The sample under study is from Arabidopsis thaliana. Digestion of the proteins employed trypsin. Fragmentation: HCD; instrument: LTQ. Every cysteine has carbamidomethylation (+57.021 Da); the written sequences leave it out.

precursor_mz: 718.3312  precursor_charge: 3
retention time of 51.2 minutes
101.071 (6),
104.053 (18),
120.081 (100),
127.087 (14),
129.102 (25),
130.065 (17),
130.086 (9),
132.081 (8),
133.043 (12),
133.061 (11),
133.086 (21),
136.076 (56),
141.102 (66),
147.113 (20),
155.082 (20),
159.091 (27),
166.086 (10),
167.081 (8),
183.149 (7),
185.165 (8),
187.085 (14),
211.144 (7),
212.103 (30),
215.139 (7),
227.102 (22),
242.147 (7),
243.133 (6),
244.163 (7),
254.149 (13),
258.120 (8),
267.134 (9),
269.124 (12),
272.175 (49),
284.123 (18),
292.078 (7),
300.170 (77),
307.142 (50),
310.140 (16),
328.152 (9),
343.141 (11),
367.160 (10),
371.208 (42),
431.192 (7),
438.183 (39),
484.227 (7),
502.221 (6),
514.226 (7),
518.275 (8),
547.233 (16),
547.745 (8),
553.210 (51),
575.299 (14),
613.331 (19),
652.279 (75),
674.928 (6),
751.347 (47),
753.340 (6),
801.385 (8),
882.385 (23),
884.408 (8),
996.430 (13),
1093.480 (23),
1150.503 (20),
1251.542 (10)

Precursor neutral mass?
In daltons, 2151.972, from (m/z − 1.00728) × 3.

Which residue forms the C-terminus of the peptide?
That is lysine (K).

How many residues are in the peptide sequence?
Number of residues: 19.

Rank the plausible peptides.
{"IWAFGPETTGPNMVVDMCK": "99%"}

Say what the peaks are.
- y(1) +K, 147.113
- y(2) +C, 307.142
- y(3) +M, 438.183
- y(4) +D, 553.210
- y(5) +V, 652.279
- y(6) +V, 751.347
- y(7) +M, 882.385
- y(8) +N, 996.430
- y(9) +P, 1093.480
- y(10) +G, 1150.503
- y(11) +T, 1251.542
- b(2) +IW, 300.170
- b(3) +A, 371.208
- b(4) +F, 518.275
- b(5) +G, 575.299
- b(7) +PE, 801.385
- y(1)-H2O, 129.102
- y(1)-NH3, 130.086
- a(2), 272.175
- internal GP-CO, 127.087
- internal GP, 155.082
- internal PN, 212.103
- internal PE, 227.102
- internal GPN, 269.124
- internal GPE, 284.123
- internal MC, 292.078
- internal PET-H2O, 310.140
- internal PET, 328.152
- internal PNM, 343.141
- internal FGPE, 431.192
- immonium M, 104.053
- immonium F, 120.081
- immonium C(cam), 133.043
- immonium W, 159.091

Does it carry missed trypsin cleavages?
There are none.

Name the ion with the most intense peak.
The peak at m/z 120.081 is the ion immonium F, which here means the immonium ion of phenylalanine.